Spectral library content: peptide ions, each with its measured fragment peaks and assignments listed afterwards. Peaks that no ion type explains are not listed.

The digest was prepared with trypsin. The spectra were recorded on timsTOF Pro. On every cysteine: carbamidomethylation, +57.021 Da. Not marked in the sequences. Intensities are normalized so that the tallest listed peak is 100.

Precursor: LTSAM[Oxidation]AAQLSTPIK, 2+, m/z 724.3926
440.2862 21 y4-H2O
458.2962 23 y4
520.2405 31 b5
545.3301 32 y5
591.2698 23 b6
640.3972 15 y6-H2O
658.4100 100 y6
659.3456 20 y13-NH3 2+
692.3939 72 precursor-CH4SO 2+
715.3840 22 precursor-H2O 2+
715.8710 20 precursor-NH3 2+
786.4686 53 y7
857.5103 58 y8
928.5413 59 y9
1075.5789 50 y10
1233.6565 37 y12
How sure: 99%

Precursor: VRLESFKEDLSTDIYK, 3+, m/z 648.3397
239.1462 11 b2-NH3
310.1711 29 y2
363.2029 5 SFK internal
417.1944 14 DLST internal
481.2750 7 b4-NH3
498.2968 9 b4
543.7712 6 b9-H2O 2+
557.3359 14 a5
585.3332 31 b5
600.3226 12 b10-H2O 2+
639.3273 11 y5
642.3380 7 precursor-H2O 3+
694.3615 14 b12-H2O 2+
704.4044 100 a6
726.3597 51 y6
732.4000 91 b6
808.4145 21 b14-H2O 2+
817.4202 6 b14 2+
839.4478 21 y7
860.4911 36 b7
954.4760 33 y8
971.5281 27 b8-H2O
989.5306 23 b8
1065.5085 5 y9-H2O
1083.5177 36 y9
1104.5624 60 b9
1217.6482 25 b10
1405.7264 11 b12
1502.7336 28 b13-H2O
1520.7462 97 b13
1687.8296 11 y14
1943.0065 83 precursor
How sure: 99%